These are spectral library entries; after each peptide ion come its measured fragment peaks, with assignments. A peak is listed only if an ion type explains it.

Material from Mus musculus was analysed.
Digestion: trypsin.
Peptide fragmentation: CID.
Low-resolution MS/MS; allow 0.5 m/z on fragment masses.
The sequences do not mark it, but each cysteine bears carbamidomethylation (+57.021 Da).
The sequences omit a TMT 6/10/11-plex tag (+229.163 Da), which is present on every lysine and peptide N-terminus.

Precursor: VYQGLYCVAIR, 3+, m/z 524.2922
642.31 (1.000)(b9^2) 395.69 (0.860)(b5^2) 781.18 (0.855)(y6) 477.17 (0.650)(b6^2) 391.27 (0.588)(y6^2)
618.12 (0.496)(y5) 790.20 (0.490)(b5) 677.13 (0.463)(b4) 698.78 (0.456)(b10^2) 288.22 (0.379)(y2)
606.80 (0.357)(b8^2) 557.27 (0.345)(b7^2) 359.10 (0.326)(y3) 458.24 (0.305)(y4) 518.10 (0.247)(parent-H2O^3)
309.70 (0.181)(y5^2) 782.31 (0.164)(y6 iso1) 678.18 (0.128)(b4 iso1) 953.17 (0.103)(b6) 447.77 (0.092)(y7^2)
476.15 (0.086)(y8^2) 791.26 (0.086)(b5 iso1) 174.98 (0.074)(y1) 619.16 (0.072)(y5 iso1) 459.29 (0.038)(y4 iso1)
359.99 (0.027)(y3 iso1)
P(correct): 0.99

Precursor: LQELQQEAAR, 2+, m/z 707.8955
699.08 (1.000)(parent-H2O^2) 1072.38 (0.736)(y9) 1098.55 (0.720)(b7) 600.18 (0.650)(b3) 815.24 (0.598)(y7)
841.23 (0.445)(b5) 944.18 (0.296)(y8) 343.18 (0.288)(b1) 713.11 (0.279)(b4) 471.09 (0.260)(b2)
317.09 (0.217)(y3) 1240.43 (0.206)(b9) 1169.34 (0.185)(b8) 969.26 (0.164)(b6) 574.07 (0.142)(y5)
315.16 (0.105)(a1) 1241.28 (0.104)(b9 iso1) 702.09 (0.101)(y6) 684.18 (0.096)(y6-H2O) 572.13 (0.089)(a3)
1055.33 (0.070)(y9-NH3) 1070.35 (0.064)(a7) 842.17 (0.049)(b5 iso1) 300.11 (0.049)(y3-NH3) 556.97 (0.044)(y5-NH3)
443.23 (0.042)(a2) 926.13 (0.040)(y8-H2O) 446.16 (0.039)(y4) 601.17 (0.037)(b3 iso1) 945.13 (0.036)(y8 iso1)
P(correct): 0.99